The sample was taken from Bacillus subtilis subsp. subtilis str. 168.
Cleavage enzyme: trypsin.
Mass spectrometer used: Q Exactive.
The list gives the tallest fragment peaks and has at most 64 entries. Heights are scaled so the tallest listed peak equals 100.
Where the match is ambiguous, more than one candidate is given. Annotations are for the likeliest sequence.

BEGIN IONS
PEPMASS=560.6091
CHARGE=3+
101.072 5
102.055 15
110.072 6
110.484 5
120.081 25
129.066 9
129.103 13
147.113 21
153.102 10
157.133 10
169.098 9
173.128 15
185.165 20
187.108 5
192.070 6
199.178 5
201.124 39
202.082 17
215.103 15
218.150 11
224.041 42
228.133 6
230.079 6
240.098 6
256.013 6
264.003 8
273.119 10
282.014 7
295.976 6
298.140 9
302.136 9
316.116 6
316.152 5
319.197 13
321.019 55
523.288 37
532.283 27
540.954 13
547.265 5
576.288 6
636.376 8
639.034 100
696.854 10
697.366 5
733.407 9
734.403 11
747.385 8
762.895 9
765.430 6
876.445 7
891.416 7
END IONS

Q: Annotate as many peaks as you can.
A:
147.113 → y1
218.150 → y2
319.197 → y3
523.288 → y5
636.376 → y6
215.103 → b2
302.136 → b3
129.103 → y1-H2O
201.124 → y2-NH3
876.445 → y8-H2O
187.108 → a2
298.140 → internal DSL-H2O
316.152 → internal DSL
101.072 → imm. Q
102.055 → imm. E
120.081 → imm. F

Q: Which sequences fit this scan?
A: VDSLDQQEELGFTAK (0.99)

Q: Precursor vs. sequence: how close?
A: +0.3 ppm, based on a calculated m/z of 560.6089.